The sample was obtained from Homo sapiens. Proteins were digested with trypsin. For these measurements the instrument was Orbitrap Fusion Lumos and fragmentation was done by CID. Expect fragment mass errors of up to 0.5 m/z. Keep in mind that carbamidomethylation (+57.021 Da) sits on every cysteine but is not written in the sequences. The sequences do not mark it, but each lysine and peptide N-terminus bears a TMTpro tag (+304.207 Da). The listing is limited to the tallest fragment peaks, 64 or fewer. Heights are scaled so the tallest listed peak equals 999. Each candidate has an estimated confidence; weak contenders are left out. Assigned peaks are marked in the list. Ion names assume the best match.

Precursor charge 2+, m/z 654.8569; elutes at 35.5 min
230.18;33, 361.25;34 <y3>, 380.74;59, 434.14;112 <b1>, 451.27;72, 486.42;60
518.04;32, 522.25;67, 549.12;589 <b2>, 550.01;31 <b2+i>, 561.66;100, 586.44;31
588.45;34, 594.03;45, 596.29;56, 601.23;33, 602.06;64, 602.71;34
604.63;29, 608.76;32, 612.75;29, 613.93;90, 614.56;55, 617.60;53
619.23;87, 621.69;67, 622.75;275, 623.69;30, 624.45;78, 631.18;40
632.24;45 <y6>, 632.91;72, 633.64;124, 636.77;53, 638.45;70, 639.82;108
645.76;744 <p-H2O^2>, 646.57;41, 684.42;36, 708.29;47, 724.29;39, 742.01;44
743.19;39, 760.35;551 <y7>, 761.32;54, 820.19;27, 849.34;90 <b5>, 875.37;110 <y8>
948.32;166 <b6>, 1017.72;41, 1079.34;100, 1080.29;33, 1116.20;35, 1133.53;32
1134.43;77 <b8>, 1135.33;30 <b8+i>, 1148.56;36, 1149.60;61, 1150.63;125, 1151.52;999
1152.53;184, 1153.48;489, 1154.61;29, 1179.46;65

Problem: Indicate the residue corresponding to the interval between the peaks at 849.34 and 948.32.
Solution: The match is valine (V): gap 98.98, residue mass 99.07.

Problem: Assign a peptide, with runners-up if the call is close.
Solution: EDQTAVSVR
Confidence in the match: 95%

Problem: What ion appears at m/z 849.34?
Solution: That peak, m/z 849.34, is b5: the first 5 residues (EDQTA), charge 1+.

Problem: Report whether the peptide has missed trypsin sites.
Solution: No missed sites.